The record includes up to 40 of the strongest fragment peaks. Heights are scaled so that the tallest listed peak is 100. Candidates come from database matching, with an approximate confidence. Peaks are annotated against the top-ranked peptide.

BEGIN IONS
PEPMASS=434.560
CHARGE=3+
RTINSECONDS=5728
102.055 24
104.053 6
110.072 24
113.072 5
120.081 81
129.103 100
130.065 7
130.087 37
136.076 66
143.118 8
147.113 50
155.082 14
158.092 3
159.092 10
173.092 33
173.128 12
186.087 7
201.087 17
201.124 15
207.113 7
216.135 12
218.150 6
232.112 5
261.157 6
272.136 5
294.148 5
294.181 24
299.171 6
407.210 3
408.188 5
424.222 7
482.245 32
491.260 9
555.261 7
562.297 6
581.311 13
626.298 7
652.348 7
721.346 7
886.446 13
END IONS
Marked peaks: y_1 147.113, y_2 294.181, y_4 482.245, y_5 581.311, y_6 652.348, y_8 886.446, b_2 201.087, b_7 721.346, y_1-H2O 129.103, y_1-NH3 130.087, y_3-H2O 407.210, a_2 173.092, internal SK 216.135, imm E 102.055, imm M 104.053, imm F 120.081
Peptide: AESKSFAVGMFK
Match confidence: 0.99
Modified residues: none | Elemental formula: C59H92N14O17S | Calculated mass: 1300.6486 Da | Explained intensity: 64% | Source protein: Very long-chain specific acyl-CoA dehydrogenase, mitochondrial (ACADVL, P49748) | Location: 68-79 | Order not fixed by the main ion series: A1-E2, S3-K4, S5-F6, G9-M10

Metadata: Species sampled: Homo sapiens. Conditions of this sample: method: Q Exactive, LC-MS/MS. Digestion was done with trypsin. MS2 fragmentation method: HCD.